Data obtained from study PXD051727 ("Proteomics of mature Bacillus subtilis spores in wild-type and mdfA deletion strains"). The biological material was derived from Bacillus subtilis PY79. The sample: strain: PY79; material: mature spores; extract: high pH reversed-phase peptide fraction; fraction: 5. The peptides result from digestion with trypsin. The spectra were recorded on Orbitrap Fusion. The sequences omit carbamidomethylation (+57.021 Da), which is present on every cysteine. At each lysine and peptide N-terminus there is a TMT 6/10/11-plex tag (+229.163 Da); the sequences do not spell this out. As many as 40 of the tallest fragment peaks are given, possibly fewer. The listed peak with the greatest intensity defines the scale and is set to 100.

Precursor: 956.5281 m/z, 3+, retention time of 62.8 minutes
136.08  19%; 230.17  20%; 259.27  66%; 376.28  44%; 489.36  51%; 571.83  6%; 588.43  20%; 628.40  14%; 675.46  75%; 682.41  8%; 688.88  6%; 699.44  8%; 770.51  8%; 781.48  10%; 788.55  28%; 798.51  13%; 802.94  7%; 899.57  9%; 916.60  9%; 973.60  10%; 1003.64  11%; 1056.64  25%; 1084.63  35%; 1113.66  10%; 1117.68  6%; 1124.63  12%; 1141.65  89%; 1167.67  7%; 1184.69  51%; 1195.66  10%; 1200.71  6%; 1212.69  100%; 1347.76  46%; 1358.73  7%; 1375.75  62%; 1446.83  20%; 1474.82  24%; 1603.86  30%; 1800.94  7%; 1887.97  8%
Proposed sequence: RIEAVTGQGAYVEM[Oxidation]NSQISVLK
Match confidence: 0.99
Formula: C119[13C]8H213N31[15N]2O39S; Cleavages seen: 17 of 21; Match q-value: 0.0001; Observed mass: 2866.562 Da; Residues whose order the peaks leave open: R1-E3, T6-Q8
Ions assigned:
  136.08 imm Y
  230.17 tag ion
  376.28 y1
  489.36 y2
  588.43 y3
  628.40 b3
  675.46 y4
  682.41 b4-NH3
  699.44 b4
  770.51 a5
  781.48 b5-NH3
  788.55 y5
  798.51 b5
  916.60 y6
  1003.64 y7
  1056.64 a8
  1084.63 b8
  1113.66 a9
  1117.68 y8
  1124.63 b9-NH3
  1141.65 b9
  1184.69 a10
  1195.66 b10-NH3
  1200.71 y9-CH4SO
  1212.69 b10
  1347.76 a11
  1358.73 b11-NH3
  1375.75 b11
  1446.83 a12
  1474.82 b12
  1603.86 b13
  1800.94 b15-CH4SO
  1887.97 b16-CH4SO